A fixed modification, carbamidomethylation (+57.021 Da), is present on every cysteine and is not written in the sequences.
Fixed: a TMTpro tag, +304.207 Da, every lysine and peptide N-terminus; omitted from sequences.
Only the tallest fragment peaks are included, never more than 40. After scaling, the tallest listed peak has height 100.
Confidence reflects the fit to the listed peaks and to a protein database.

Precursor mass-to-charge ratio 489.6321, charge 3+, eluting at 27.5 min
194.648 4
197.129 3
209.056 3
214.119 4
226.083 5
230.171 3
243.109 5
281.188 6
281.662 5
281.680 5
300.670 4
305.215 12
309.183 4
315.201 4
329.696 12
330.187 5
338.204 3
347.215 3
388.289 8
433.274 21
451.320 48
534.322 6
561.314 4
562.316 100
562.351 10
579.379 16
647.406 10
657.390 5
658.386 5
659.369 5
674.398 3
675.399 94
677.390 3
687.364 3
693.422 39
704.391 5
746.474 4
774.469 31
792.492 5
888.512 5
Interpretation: QELVNQK, probability 99%
Mods: only the fixed ones; Molecular formula: C52[13C]14H113N13[15N]4O19; Monoisotopic mass: 1465.8750 Da; Precursor error: -0.3 ppm; Intensity explained: 82%; Backbone bonds with an ion: 6 of 6; Protein match: Phosphatidylinositol transfer protein alpha isoform (Pitpna, P53810); Organism: Mus musculus
Interpreted peaks: {"y1": 451.320, "y2": 579.379, "y3": 693.422, "y3 2+": 347.215, "y4": 792.492, "b1": 433.274, "b2": 562.316, "b3": 675.399, "b4": 774.469, "b5": 888.512, "y2-NH3": 562.351, "y2-NH3 2+": 281.680, "b3-H2O": 657.390, "a2": 534.322, "a3": 647.406, "a4": 746.474, "int(VN)": 214.119, "int(NQ)": 243.109, "whole tag": 305.215}

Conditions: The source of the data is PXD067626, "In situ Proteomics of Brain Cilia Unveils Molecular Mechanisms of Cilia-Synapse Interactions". The sample under study is from Mus musculus. Experimental condition: extract: streptavidin-enriched biotinylated proteins; fraction: fraction 5. Cleaved with trypsin. MS/MS fragmentation: HCD.